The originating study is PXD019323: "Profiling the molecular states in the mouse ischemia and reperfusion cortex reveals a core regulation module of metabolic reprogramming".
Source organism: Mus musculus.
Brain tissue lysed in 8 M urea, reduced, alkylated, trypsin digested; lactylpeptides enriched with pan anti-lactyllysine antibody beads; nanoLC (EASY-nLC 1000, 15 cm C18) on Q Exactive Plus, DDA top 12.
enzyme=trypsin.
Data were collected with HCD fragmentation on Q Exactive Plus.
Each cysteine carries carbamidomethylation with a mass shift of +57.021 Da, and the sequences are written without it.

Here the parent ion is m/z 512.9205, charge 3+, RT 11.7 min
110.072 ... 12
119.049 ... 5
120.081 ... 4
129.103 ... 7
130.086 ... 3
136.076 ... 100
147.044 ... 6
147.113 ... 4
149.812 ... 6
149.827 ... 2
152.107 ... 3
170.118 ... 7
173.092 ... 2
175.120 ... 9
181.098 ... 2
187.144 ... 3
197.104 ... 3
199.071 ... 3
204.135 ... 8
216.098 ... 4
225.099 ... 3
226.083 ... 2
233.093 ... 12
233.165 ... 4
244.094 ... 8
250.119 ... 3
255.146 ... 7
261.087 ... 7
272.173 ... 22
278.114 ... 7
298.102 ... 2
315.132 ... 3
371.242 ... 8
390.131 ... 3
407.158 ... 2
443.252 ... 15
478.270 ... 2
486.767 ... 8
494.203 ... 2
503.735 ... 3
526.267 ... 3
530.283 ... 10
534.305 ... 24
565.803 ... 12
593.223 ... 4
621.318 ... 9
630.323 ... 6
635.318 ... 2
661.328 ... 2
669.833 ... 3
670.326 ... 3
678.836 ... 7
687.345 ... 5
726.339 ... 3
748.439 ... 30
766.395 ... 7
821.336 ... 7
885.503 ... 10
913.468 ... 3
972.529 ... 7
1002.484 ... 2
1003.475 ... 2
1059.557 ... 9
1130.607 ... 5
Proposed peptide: YNEASSHK[hydroxyisobutyryl]YVPR
Match probability: 90%
PTMs: hydroxyisobutyrylation on K8 | Chemical formula: C68H101N19O22 | Theoretical neutral mass: 1535.7369 Da | Share of listed intensity explained: 74% | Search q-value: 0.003 | Species: Mus musculus | Neutral mass: 1535.740 Da | Specificity: one end was not made by the enzyme
Interpreted peaks: [(175.120, "y1"), (272.173, "y2"), (371.242, "y3"), (534.305, "y4"), (748.439, "y5"), (885.503, "y6"), (443.252, "y6++"), (972.529, "y7"), (486.767, "y7++"), (1059.557, "y8"), (530.283, "y8++"), (1130.607, "y9"), (565.803, "y9++"), (630.323, "y10++"), (687.345, "y11++"), (278.114, "b2"), (407.158, "b3"), (255.146, "y2-NH3"), (621.318, "y10-H2O++"), (678.836, "y11-NH3++"), (261.087, "b2-NH3"), (390.131, "b3-NH3"), (250.119, "a2"), (197.104, "internal SH-CO"), (216.098, "internal NE-CO"), (225.099, "internal SH"), (226.083, "internal NE-H2O"), (244.094, "internal NE"), (315.132, "internal NEA"), (526.267, "internal SSHK[hydroxyisobutyryl]"), (110.072, "Imm-H"), (136.076, "Imm-Y")]